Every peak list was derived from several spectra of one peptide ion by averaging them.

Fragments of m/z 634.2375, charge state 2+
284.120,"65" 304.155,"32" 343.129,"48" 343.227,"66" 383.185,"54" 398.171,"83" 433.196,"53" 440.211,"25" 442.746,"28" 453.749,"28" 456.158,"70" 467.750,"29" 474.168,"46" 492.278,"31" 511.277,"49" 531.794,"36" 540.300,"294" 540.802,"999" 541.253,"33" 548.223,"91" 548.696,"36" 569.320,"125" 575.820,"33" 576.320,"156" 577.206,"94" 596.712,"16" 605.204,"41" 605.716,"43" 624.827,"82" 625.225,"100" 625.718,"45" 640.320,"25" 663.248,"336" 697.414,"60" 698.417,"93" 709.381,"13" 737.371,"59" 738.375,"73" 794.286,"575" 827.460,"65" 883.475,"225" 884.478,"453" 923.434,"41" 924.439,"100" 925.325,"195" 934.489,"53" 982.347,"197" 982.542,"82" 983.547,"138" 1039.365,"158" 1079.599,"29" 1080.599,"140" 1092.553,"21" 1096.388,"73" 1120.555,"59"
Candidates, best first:
1. GGGGGGMMDDEER, 99%
Elemental formula: C46H74N16O22S2
Calculated monoisotopic mass: 1266.4605 Da
Bonds covered: 11 of 12
Stretches of unproven order: E12-R13
Peak assignments: 304.16 (y2); 343.13 (b6); 433.20 (y3); 456.16 (b7-H2O); 474.17 (b7); 548.22 (y4); 548.70 (y10^2+); 577.21 (y11^2+); 596.71 (y12-H2O^2+); 605.20 (b8); 605.72 (y12^2+); 625.23 (prec-H2O^2+); 625.72 (prec-NH3^2+); 663.25 (y5); 794.29 (y6); 925.33 (y7); 982.35 (y8); 1039.37 (y9); 1096.39 (y10)

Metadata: Species: Zea mays. The spectra were recorded with CID fragmentation.